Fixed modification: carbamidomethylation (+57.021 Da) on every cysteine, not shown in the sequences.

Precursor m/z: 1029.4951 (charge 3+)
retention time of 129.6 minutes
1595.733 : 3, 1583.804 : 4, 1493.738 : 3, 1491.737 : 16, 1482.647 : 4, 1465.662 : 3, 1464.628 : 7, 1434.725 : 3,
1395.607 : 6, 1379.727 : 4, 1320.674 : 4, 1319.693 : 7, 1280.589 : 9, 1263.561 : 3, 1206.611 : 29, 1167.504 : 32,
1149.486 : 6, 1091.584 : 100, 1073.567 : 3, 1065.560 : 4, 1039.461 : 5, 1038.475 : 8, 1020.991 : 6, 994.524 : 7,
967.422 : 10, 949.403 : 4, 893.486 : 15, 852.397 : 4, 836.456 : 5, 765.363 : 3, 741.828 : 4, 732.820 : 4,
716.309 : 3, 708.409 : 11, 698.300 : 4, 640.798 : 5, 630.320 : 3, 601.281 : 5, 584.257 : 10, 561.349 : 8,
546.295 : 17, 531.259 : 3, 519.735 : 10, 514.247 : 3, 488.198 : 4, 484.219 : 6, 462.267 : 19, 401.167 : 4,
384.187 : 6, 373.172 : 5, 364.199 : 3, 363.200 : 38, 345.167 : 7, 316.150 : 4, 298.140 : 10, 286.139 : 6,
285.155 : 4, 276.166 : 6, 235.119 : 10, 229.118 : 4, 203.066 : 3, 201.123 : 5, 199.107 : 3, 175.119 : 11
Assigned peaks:
* 175.119 = y1 +R
* 276.166 = y2 +T
* 363.200 = y3 +S
* 462.267 = y4 +V
* 708.409 = y6 +FV
* 836.456 = y7 +Q
* 893.486 = y8 +G
* 994.524 = y9 +T
* 1091.584 = y10 +P
* 546.295 = y10++
* 1206.611 = y11 +D
* 1319.693 = y12 +L
* 1434.725 = y13 +D
* 1491.737 = y14 +G
* 235.119 = b2 +HP
* 852.397 = b8
* 967.422 = b9 +D
* 484.219 = b9++
* 1038.475 = b10 +A
* 519.735 = b10++
* 1167.504 = b11 +E
* 584.257 = b11++
* 1280.589 = b12 +I
* 640.798 = b12++
* 1395.607 = b13 +D
* 1482.647 = b14 +S
* 741.828 = b14++
* 1595.733 = b15 +L
* 1263.561 = b24++
* 1073.567 = y10-H2O
* 345.167 = b3-H2O
* 1149.486 = b11-H2O
* 1464.628 = b14-H2O
* 732.820 = b14-H2O++
* 199.107 = int PT
* 201.123 = int SL
* 203.066 = int DS
* 229.118 = int ID
* 286.139 = int LGD
* 298.140 = int IDS-H2O
* 316.150 = int IDS
* 373.172 = int DSLG
* 384.187 = int PTGQ
* 401.167 = int GDLD
* 531.259 = int PTGQF
* 630.320 = int PTGQFV
Candidate peptides: {"HPQPSFGTDAEIDSLGDLDPTGQFVVSTR": 0.99}
PTMs: none; Matched intensity: 87%; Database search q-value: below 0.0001; Protein: Arginine kinase (DPMN_045310, A0A9D4I1A3); Protein positions: 149-177; Observed mass: 3085.463 Da

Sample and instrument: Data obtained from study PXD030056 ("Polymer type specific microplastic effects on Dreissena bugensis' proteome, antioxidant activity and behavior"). Biological source: Dreissena rostriformis bugensis. Conditions of this sample: material: digestive gland. Protease for the digest: trypsin. Analysis was carried out on Q Exactive HF-X.